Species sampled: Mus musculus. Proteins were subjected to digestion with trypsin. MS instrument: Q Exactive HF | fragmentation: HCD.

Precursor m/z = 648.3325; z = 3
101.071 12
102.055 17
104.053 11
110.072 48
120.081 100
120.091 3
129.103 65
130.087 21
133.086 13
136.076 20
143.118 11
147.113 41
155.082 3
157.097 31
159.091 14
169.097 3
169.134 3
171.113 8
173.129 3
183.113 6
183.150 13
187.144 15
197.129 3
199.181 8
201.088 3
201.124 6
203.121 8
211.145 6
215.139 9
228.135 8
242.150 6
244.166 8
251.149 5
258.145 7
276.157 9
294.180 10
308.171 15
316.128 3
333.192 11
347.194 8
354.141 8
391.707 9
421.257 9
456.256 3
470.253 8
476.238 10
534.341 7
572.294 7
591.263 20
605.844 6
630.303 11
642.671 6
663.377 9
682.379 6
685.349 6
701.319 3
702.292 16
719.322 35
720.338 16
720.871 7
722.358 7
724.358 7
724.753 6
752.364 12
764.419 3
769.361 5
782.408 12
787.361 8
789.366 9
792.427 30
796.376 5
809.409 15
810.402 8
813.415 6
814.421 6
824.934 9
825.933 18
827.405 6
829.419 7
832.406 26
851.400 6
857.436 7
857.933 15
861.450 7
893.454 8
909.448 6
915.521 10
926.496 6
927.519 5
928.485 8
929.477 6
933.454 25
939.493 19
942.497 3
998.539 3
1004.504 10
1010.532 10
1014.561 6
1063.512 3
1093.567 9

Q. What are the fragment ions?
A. y1 +K = 147.113, y2 +E = 276.157, y3 +A = 347.194, y4 +E = 476.238, y5 +D = 591.263, y6 +Q = 719.322, y7 +L = 832.406, y8 +T = 933.454, b2 +LG = 171.113, b3 +H = 308.171, b4 +I = 421.257, b5 +L = 534.341, b6 +E = 663.377, b7 +E = 792.427, b8 +F = 939.493, b8(2+) = 470.253, b9 +A = 1010.532, y1-H2O = 129.103, y1-NH3 = 130.087, y2-H2O = 258.145, y6-NH3 = 702.292, y14-H2O(2+) = 809.409, b10-H2O = 1093.567, a2 = 143.118, int(TL-CO) = 187.144, int(TL-H2O) = 197.129, int(EA) = 201.088, int(TL) = 215.139, int(LQ) = 242.150, int(HI) = 251.149, Q immonium = 101.071, E immonium = 102.055, H immonium = 110.072, F immonium = 120.081

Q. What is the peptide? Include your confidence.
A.
* LGHILEEFATLQDEAEK, 99%

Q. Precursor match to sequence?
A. The m/z should be 648.3301 in theory, so the error is +3.8 ppm.